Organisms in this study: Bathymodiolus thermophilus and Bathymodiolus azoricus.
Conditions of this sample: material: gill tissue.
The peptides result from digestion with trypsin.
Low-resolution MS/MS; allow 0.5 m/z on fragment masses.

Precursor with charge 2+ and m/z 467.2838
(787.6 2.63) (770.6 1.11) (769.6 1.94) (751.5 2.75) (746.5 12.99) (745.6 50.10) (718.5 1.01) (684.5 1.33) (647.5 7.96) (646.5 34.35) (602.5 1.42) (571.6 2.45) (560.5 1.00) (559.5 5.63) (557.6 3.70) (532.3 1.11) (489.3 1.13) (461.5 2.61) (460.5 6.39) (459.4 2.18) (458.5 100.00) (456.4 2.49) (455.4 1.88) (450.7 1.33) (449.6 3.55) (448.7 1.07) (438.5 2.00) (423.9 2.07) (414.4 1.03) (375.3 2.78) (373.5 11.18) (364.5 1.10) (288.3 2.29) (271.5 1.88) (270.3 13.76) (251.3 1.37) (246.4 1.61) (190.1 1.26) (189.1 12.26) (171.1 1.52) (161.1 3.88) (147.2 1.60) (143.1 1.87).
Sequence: STVSVTLVK
Estimated probability: 99%
Modified residues: none
Cleavages seen: 6 of 8
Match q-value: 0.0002
Order taken from the database: T6-V8
Ion assignments: y1 = 147.2; y4 = 460.5; y5 = 559.5; y6 = 646.5; y7 = 745.6; y7^2+ = 373.5; y8^2+ = 423.9; b2 = 189.1; b3 = 288.3; b4 = 375.3; b8 = 787.6; b3-18 = 270.3; b5-18 = 456.4; a2 = 161.1; p-18^2+ = 458.5; y4 isotope = 461.5; y5 isotope = 560.5; y6 isotope = 647.5; y7 isotope = 746.5